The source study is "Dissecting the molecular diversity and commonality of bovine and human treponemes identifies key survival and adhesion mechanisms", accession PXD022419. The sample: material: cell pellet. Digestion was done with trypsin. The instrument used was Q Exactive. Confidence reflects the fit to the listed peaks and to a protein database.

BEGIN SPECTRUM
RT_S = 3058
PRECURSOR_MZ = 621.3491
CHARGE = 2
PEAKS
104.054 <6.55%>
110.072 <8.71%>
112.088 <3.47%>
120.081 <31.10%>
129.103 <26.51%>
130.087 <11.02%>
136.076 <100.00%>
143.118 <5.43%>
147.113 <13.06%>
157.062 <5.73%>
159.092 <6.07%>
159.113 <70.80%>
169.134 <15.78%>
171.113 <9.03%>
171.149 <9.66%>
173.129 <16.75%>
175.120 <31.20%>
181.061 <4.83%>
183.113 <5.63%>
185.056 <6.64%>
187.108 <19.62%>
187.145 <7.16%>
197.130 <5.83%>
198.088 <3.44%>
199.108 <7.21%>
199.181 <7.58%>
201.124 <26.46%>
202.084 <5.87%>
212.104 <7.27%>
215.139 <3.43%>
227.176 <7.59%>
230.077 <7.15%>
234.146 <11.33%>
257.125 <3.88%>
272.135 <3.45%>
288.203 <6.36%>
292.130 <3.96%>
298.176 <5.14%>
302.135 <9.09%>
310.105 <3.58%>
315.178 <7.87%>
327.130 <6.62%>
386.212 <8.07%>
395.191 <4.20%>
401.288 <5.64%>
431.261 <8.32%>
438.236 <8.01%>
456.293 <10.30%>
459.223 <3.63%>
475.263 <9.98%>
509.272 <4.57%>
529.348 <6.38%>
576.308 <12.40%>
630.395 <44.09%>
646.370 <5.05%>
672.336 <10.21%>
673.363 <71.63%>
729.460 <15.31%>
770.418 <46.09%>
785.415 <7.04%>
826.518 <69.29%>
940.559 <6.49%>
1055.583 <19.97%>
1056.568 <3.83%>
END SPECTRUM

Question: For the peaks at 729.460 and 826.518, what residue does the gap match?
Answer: With a residue mass of 97.053, proline (P) matches the gap of 97.058.

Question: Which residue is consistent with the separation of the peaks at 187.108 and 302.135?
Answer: The interval measures 115.027 and matches aspartate (D), residue mass 115.027.

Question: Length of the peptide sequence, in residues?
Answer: It has 11 residues.

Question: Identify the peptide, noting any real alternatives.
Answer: SVDNPVTQLIR
Estimated probability: 0.99

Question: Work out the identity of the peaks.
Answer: 112.088: imm. R-NH3; 159.113: a(2); 175.120: y(1); 187.108: b(2); 288.203: y(2); 298.176: PVT internal; 302.135: b(3); 327.130: DNP internal; 401.288: y(3); 529.348: y(4); 630.395: y(5); 729.460: y(6); 826.518: y(7); 940.559: y(8); 1055.583: y(9)

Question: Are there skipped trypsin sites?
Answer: It has none.

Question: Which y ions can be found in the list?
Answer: y1, y2, y3, y4, y5, y6, y7, y8 and y9.